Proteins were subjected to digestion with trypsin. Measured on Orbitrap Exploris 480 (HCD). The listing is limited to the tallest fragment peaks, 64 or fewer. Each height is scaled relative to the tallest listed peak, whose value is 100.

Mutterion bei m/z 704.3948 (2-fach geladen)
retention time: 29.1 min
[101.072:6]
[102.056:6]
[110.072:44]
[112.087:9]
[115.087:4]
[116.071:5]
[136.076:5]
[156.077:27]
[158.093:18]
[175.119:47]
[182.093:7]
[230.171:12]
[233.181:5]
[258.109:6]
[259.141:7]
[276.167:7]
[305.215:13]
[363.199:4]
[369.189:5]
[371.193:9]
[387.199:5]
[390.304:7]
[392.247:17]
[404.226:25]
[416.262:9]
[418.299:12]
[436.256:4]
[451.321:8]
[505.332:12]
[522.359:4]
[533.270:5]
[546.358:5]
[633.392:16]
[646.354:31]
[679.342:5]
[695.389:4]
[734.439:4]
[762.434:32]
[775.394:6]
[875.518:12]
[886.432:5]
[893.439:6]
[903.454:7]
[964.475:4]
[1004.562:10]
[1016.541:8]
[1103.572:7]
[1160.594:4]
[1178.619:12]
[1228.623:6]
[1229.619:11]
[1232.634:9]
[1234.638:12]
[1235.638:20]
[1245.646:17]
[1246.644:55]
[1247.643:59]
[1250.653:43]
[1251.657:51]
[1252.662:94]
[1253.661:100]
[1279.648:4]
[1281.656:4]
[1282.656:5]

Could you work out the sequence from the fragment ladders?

For the precursor at m/z 704.3948 in charge state 2+, the neutral mass is 1406.775 Da.

y series from the C-terminal end, starting value H2O + H+ (19.018):
y1 175.119: +156.101 = R
y2 276.167: +101.048 = T
y3 404.226: +128.059 = Q
y4 533.270: +129.044 = E
y5 646.354: +113.084 = L/I
y6 775.394: +129.040 = E
y7 903.454: +128.060 = Q
y8 1016.541: +113.087 = L/I
Interval from the last y ion to the full peptide (MH+): 391.24 = S with the terminal +304.21

Reading the b ions from the N-terminus, with a proton (1.007) as the start:
b1 392.247: +391.240 = S with the terminal +304.21
b2 505.332: +113.085 = L/I
b3 633.392: +128.060 = Q
b4 762.434: +129.042 = E
b5 875.518: +113.084 = L/I
b6 1004.562: +129.044 = E
MH+ less water exceeds the last b ion by 385.21, corresponding to a gap of unknown composition

Match = (+304.21)-SLQELEQTR, mass (calc.) = 1406.769 Da. The mass differences alone cannot distinguish L from I.

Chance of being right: 0.99
Explained peaks: 101.07 Q immonium; 102.06 E immonium; 112.09 R-NH3 immonium; 158.09 y1-NH3; 175.12 y1; 259.14 y2-NH3; 276.17 y2; 305.22 whole tag; 371.19 int LQE; 387.20 y3-NH3; 392.25 b1; 404.23 y3; 505.33 b2; 533.27 y4; 633.39 b3; 646.35 y5; 695.39 prec-H2O^2; 734.44 a4; 762.43 b4; 775.39 y6; 875.52 b5; 886.43 y7-NH3; 903.45 y7; 1004.56 b6; 1016.54 y8